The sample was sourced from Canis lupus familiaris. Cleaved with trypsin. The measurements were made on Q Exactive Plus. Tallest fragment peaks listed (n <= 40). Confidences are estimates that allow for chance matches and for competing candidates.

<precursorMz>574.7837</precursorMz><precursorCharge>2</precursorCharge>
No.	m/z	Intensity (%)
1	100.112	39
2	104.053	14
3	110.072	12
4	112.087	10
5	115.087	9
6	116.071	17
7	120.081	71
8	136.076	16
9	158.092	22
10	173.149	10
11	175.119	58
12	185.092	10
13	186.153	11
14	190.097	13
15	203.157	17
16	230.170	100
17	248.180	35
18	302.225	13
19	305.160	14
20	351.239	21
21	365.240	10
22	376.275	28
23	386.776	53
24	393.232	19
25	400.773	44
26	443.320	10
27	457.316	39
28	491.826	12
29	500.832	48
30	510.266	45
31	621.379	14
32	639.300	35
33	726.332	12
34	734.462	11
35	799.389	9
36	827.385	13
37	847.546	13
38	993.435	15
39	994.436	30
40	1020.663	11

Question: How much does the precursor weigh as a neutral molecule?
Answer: Mass (neutral) 1147.553 Da, computed as (m/z − 1.00728) × 2.

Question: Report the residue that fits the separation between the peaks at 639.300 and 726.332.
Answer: Observed difference: 87.032. Matching residue: serine (S). Residue mass: 87.032.

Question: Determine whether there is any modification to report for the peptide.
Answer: Yes. To be listed: a TMT 6/10/11-plex tag on the N-terminus.

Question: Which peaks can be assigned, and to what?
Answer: immonium M 104.053; immonium R-NH3 112.087; immonium F 120.081; immonium Y 136.076; y(1)-NH3 158.092; y(1) 175.119; intact tag 230.170; y(2)-NH3 305.160; a(1) 365.240; b(1) 393.232; y(4) 510.266; b(3) 639.300; b(4) 726.332; a(5) 799.389; b(5) 827.385

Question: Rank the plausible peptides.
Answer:
1. [TMT6plex]-YMDSTFR (confidence 99%)

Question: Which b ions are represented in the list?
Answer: b1, b3, b4 and b5.